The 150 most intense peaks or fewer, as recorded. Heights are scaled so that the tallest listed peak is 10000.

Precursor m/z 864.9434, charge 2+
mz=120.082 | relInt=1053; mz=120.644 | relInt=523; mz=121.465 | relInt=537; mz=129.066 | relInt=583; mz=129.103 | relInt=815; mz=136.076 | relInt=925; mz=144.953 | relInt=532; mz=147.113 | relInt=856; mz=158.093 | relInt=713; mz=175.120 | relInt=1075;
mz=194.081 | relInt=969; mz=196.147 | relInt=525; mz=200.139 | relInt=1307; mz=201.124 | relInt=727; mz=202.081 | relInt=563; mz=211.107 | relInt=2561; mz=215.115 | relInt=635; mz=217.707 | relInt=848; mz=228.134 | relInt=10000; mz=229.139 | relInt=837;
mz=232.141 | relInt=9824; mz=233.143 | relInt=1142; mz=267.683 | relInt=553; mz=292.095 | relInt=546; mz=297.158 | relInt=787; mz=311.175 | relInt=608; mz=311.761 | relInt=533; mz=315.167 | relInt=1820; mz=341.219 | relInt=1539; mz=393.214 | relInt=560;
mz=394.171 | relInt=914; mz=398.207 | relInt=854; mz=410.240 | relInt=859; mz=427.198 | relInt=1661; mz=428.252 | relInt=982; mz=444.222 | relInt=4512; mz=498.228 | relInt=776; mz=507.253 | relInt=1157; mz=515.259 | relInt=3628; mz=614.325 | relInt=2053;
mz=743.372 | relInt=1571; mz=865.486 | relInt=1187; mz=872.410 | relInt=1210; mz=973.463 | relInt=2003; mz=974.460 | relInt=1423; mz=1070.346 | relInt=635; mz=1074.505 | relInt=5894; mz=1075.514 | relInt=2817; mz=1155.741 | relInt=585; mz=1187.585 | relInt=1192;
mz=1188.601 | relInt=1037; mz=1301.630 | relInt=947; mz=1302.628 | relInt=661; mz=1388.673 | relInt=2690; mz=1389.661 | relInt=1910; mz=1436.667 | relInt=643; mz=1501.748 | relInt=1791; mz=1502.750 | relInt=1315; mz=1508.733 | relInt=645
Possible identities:
#1 VQLSNITTEEVAPDGR (near certain)
Modifications: none
Elemental formula: C72H121N21O28
Calculated monoisotopic mass: 1727.8690 Da
Bond coverage: 13 of 15
Protein match: Translocation and assembly module subunit TamA (PMI3390, B4F291)
Location: 41-56
Protein's organism: Proteus mirabilis
Neutral mass: 1727.872 Da
Residues the ladder does not order: V1-Q2, P13-D14
Peak assignments: 158.09 [y1-17], 175.12 [y1], 200.14 [a2], 201.12 [internal-LS], 202.08 [internal-SN], 211.11 [b2-17], 215.12 [y2-17], 228.13 [b2], 229.14 [b2 isotope], 232.14 [y2], 233.14 [y2 isotope], 297.16 [internal-LSN-18], 315.17 [internal-LSN], 341.22 [b3], 410.24 [b4-18], 427.20 [y4-17], 428.25 [b4], 444.22 [y4], 498.23 [y5-17], 515.26 [y5], 614.33 [y6], 743.37 [y7], 872.41 [y8], 973.46 [y9], 974.46 [y9 isotope], 1074.51 [y10], 1075.51 [y10 isotope], 1187.59 [y11], 1301.63 [y12], 1302.63 [y12 isotope], 1388.67 [y13], 1501.75 [y14], 1502.75 [y14 isotope]

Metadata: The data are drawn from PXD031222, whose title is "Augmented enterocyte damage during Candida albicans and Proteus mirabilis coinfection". Species in the dataset: Candida albicans and Proteus mirabilis HI4320. Sample conditions: strain: HI4320; medium: KBM cell culture medium; treatment: none (unconditioned medium); time: 5 h. Proteins were subjected to digestion with trypsin. The data come from Q Exactive HF.